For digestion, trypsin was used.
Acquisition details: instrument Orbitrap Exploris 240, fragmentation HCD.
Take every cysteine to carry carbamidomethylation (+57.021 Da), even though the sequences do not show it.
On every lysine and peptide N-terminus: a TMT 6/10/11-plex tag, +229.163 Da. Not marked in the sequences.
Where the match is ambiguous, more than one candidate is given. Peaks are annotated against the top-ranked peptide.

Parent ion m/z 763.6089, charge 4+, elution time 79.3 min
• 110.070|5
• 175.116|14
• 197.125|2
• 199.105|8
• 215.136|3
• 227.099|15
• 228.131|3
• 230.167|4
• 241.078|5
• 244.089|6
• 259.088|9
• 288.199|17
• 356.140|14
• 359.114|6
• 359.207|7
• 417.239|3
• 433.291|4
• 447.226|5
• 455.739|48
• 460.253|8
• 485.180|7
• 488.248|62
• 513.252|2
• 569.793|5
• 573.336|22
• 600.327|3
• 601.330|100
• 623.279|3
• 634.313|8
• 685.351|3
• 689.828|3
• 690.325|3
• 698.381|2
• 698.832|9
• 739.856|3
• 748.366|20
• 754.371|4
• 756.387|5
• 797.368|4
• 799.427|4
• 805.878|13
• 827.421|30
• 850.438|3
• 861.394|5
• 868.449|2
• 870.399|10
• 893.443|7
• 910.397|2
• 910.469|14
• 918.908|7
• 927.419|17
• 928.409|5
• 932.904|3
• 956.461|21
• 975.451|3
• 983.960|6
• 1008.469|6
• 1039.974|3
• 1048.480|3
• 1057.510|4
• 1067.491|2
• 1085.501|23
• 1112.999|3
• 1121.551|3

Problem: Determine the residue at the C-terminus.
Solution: That is arginine (R).

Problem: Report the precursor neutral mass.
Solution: 3050.406 Da. Working: subtract the proton mass 1.00728 from the m/z, then multiply by 4.

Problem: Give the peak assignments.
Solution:
175.116  y(1) +R
288.199  y(2) +L
417.239  y(3) +E
573.336  y(4) +R
910.469  y(7) +HAE
455.739  y(7) 2+
513.252  y(8) 2+ +D
569.793  y(9) 2+ +I
634.313  y(10) 2+ +E
698.832  y(11) 2+ +E
748.366  y(12) 2+ +V
805.878  y(13) 2+ +D
870.399  y(14) 2+ +E
927.419  y(15) 2+ +N
983.960  y(16) 2+ +L
1048.480  y(17) 2+ +E
1112.999  y(18) 2+ +E
359.207  b(1) +E
488.248  b(2) +E
601.330  b(3) +I
698.381  b(4) +P
827.421  b(5) +E
956.461  b(6) +E
1085.501  b(7) +E
685.351  y(5)-NH3
756.387  y(6)-NH3
893.443  y(7)-NH3
447.226  y(7)-NH3 2+
1008.469  y(8)-NH3
1121.551  y(9)-NH3
689.828  y(11)-H2O 2+
690.325  y(11)-NH3 2+
739.856  y(12)-NH3 2+
797.368  y(13)-NH3 2+
861.394  y(14)-H2O 2+
918.908  y(15)-NH3 2+
975.451  y(16)-NH3 2+
1039.974  y(17)-NH3 2+
1067.491  b(7)-H2O
460.253  a(2)
799.427  a(5)
1057.510  a(7)
199.105  int. PE-CO
227.099  int. PE
228.131  int. LN
241.078  int. EE-H2O
244.089  int. NE
259.088  int. EE
356.140  int. PEE
359.114  int. NED
485.180  int. PEEE
110.070  Imm-H
230.167  whole tag

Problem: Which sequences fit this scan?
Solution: {"EEIPEEELNEDVEEIDHAERELR": 0.99}

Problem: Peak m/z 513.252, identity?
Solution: The ion y(8) 2+ accounts for m/z 513.252: the last 8 residues (DHAERELR), charge 2+.

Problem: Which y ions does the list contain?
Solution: y1, y2, y3, y4, y7, y8, y9, y10, y11, y12, y13, y14, y15, y16, y17 and y18.

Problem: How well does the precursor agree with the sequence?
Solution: The error is -14.9 ppm relative to the theoretical m/z of 763.6203.